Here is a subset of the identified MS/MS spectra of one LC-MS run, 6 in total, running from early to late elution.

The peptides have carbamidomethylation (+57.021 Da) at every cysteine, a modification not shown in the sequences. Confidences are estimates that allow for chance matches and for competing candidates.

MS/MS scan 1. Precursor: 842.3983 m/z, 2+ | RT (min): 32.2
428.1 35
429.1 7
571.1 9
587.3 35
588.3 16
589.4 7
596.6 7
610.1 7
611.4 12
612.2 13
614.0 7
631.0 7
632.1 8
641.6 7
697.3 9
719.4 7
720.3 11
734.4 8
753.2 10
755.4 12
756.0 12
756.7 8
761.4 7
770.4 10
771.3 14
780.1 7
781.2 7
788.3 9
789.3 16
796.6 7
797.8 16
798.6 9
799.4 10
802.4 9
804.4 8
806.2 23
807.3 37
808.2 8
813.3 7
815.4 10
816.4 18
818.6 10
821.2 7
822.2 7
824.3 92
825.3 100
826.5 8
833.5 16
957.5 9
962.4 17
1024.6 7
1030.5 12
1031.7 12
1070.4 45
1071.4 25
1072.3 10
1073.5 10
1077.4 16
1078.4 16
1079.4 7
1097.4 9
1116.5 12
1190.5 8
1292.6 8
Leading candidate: GSTFTIDCSKPVEDK, probability 90%
Fragment assignments: 587.3 y5, 802.4 y7, 962.4 y8, 1077.4 y9, 1190.5 y10, 770.4 y13 2+, 1097.4 b10, 697.3 y6-H2O, 833.5 parent-H2O 2+, 588.3 y5 isotope

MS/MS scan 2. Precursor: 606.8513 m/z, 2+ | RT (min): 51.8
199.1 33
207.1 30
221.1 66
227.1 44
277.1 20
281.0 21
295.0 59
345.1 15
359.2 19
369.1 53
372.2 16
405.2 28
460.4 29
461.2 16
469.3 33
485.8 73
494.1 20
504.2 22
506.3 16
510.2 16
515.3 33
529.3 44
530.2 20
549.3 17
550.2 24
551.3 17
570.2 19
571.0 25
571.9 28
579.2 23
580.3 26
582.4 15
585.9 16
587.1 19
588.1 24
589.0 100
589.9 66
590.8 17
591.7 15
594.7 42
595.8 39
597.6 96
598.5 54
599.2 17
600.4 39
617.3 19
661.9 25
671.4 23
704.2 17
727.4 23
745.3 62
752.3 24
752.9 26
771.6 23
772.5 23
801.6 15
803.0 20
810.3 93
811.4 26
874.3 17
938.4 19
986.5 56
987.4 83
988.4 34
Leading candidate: LIGEEAAGLIAR, probability 99%
Fragment assignments: 359.2 y3, 529.3 y5, 600.4 y6, 671.4 y7, 986.5 y10, 550.2 y11 2+, 227.1 b2, 199.1 a2, 597.6 parent-H2O 2+, 530.2 y5 isotope

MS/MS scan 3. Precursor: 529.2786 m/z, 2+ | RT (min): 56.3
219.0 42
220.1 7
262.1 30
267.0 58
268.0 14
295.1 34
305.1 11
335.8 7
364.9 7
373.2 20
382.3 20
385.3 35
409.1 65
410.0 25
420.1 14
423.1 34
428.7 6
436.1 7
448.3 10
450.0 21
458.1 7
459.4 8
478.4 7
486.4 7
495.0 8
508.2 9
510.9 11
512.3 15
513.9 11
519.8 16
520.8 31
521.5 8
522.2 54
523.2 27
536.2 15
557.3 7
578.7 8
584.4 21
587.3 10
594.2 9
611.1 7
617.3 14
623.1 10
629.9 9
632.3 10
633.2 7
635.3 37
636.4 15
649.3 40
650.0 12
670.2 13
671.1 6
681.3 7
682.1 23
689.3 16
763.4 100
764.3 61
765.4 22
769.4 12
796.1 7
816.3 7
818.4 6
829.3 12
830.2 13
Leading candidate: YMQLLFSR, probability 98%
Fragment assignments: 262.1 y2, 409.1 y3, 522.2 y4, 635.3 y5, 763.4 y6, 382.3 y6 2+, 295.1 b2, 423.1 b3, 536.2 b4, 649.3 b5, 617.3 y5-H2O, 632.3 b5-NH3, 267.0 a2, 508.2 a4, 410.0 y3 isotope, 636.4 y5 isotope, 764.3 y6 isotope

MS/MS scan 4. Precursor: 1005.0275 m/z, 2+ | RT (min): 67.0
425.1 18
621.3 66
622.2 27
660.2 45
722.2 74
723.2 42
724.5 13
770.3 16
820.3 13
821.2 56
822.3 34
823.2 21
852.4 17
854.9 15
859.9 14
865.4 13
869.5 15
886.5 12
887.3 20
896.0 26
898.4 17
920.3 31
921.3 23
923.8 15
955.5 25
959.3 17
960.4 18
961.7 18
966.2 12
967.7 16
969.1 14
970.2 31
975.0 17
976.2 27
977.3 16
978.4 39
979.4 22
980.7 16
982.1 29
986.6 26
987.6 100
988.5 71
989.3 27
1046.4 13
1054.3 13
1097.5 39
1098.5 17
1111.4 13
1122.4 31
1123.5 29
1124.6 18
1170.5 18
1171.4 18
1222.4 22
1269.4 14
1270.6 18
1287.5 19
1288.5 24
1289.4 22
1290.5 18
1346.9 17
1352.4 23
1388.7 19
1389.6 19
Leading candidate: SAVSSVEGAVTTVVTPVYDK, probability 90%
Fragment assignments: 425.1 y3, 621.3 y5, 722.2 y6, 821.2 y7, 920.3 y8, 1122.4 y10, 660.2 b7, 887.3 b10, 1287.5 b14, 1388.7 b15, 770.3 b9-H2O, 869.5 b10-H2O, 1170.5 b13-H2O, 622.2 y5 isotope, 723.2 y6 isotope, 822.3 y7 isotope, 921.3 y8 isotope, 1389.6 b15 isotope

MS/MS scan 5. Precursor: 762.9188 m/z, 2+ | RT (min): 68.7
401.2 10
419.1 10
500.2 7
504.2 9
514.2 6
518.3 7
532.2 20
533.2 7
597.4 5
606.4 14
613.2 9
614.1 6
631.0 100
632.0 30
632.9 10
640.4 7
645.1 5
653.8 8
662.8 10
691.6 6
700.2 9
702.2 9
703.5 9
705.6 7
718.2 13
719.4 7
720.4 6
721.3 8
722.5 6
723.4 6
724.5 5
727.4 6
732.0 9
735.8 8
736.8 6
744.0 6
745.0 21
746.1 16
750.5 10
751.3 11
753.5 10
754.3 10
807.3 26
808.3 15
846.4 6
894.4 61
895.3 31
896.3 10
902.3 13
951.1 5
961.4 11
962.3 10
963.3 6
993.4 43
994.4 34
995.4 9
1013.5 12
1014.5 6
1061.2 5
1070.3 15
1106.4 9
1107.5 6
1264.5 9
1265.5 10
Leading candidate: FISAIVSPFSSIEK, probability 90%
Fragment assignments: 807.3 y7, 894.4 y8, 993.4 y9, 1106.4 y10, 1264.5 y12, 419.1 b4, 532.2 b5, 718.2 b7, 401.2 b4-H2O, 514.2 b5-H2O, 504.2 a5, 533.2 b5 isotope, 719.4 b7 isotope, 808.3 y7 isotope, 895.3 y8 isotope, 994.4 y9 isotope, 1107.5 y10 isotope

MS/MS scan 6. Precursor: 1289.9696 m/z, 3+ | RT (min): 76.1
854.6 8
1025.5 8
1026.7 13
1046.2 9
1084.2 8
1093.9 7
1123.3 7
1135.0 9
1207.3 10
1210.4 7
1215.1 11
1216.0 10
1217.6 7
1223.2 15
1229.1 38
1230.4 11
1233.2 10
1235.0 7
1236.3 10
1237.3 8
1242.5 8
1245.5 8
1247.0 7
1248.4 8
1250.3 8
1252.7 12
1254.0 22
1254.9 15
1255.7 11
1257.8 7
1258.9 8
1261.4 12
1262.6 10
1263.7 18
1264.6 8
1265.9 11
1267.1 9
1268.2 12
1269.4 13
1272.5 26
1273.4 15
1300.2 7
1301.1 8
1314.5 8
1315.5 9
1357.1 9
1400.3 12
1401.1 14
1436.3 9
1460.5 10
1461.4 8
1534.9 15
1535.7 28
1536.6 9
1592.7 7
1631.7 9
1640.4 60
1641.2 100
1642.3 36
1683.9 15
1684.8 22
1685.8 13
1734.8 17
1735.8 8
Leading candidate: IASETSPNPTASIGLYVDSGSIYETPSSFGATHLLER, probability 90%
Fragment assignments: 1217.6 y11, 1314.5 y12, 854.6 y15 2+, 1026.7 y19 2+, 1084.2 y20 2+, 1215.1 y22 2+, 1300.2 y24 2+, 1357.1 y25 2+, 1400.3 y26 2+, 1534.9 y29 2+, 1640.4 y31 2+, 1093.9 y31 3+, 1734.8 y33 2+, 1229.1 y35 3+, 1025.5 y9-H2O, 1684.8 b17-NH3, 1252.7 b13-NH3 or y36 3+, 1683.9 y32 2+ or b17-H2O, 1685.8 b17-NH3 isotope

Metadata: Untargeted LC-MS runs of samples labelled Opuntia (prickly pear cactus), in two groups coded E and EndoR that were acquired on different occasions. The protease here was trypsin. Method used for fragmentation: CID. MS2 resolution: low (0.5 m/z tolerance).